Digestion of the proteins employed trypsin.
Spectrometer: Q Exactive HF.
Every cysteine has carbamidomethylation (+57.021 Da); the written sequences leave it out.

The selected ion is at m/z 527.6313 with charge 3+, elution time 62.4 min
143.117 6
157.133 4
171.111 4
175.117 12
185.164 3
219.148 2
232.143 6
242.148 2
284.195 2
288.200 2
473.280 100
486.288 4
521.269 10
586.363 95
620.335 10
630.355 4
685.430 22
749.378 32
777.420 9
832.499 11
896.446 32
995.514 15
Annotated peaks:
mz,ion
175.117,y1
288.200,y2
473.280,y4
586.363,y5
685.430,y6
832.499,y7
521.269,b5
620.335,b6
749.378,b7
896.446,b8
995.514,b9
143.117,internal LG-CO
171.111,internal LG
242.148,internal QI
Assignment: KAGTYVEFVLGQIR
Conf.: 0.99
Mods: none
Formula: C73H117N19O20
Error: -0.1 ppm
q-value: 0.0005
Residues whose order the peaks leave open: K1-Y5, G11-Q12